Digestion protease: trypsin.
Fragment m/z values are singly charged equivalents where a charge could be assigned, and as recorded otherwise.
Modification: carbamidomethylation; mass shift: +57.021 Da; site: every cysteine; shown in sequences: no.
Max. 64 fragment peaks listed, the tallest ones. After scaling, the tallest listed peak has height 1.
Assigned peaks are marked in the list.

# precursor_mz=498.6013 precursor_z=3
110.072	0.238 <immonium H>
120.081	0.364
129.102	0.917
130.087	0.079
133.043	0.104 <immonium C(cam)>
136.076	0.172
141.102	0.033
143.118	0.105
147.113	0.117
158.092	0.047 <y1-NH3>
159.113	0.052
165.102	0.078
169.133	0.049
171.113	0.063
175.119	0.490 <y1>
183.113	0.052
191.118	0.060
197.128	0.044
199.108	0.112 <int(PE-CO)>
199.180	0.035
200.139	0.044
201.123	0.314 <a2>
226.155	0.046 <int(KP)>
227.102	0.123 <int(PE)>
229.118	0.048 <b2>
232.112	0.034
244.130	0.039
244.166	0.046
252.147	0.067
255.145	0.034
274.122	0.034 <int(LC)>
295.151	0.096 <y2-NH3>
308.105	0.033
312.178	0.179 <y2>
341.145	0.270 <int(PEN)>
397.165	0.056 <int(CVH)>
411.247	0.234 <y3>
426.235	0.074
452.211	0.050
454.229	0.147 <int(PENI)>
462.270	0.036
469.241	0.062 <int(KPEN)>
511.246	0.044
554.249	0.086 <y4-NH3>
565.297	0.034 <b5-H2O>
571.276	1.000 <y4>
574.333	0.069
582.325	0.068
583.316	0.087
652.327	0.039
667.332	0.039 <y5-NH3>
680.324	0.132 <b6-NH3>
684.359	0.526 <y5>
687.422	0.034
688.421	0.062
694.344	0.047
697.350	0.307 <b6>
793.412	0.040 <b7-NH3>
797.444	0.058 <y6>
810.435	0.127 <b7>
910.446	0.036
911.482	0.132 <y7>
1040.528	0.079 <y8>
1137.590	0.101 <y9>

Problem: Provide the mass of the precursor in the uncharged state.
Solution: Applying (m/z − 1.00728) × 3 yields 1492.782 Da.

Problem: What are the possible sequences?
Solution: DLKPENILCVHR (very strong)

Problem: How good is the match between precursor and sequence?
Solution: The calculated m/z comes out at 498.6013, for an error of 0.0 ppm.

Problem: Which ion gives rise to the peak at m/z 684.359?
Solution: The peak at m/z 684.359 comes from y5, that is, the last 5 residues (LCVHR), charge 1+.

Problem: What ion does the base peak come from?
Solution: m/z 571.276: y4, the last 4 residues (CVHR), charge 1+.

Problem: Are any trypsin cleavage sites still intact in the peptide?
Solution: None were missed.